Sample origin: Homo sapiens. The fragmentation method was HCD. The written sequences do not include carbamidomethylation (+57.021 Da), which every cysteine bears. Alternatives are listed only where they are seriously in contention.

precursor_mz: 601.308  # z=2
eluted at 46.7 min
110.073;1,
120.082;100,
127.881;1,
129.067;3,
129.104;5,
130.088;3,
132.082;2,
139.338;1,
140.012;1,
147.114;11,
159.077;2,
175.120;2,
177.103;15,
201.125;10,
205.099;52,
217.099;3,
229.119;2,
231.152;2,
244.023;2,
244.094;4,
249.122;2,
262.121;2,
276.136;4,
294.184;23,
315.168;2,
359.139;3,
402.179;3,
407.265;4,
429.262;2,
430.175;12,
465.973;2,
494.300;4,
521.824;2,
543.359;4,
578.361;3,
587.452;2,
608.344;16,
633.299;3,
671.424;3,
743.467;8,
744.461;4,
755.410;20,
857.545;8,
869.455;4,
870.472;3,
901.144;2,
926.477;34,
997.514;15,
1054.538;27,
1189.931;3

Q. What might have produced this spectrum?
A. FGAGNFNSLFK
Probability: 0.99

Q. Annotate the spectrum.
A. 120.082 immonium F, 129.067 internal-GA, 129.104 y1-H2O, 130.088 y1-NH3, 147.114 y1, 177.103 a2, 201.125 internal-SL, 205.099 b2, 262.121 internal-NF, 276.136 b3, 294.184 y2, 315.168 internal-NSL, 407.265 y3, 430.175 b5-NH3, 494.300 y4, 608.344 y5, 755.410 y6, 869.455 y7, 926.477 y8, 997.514 y9, 1054.538 y10

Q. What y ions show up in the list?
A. y1, y2, y3, y4, y5, y6, y7, y8, y9 and y10.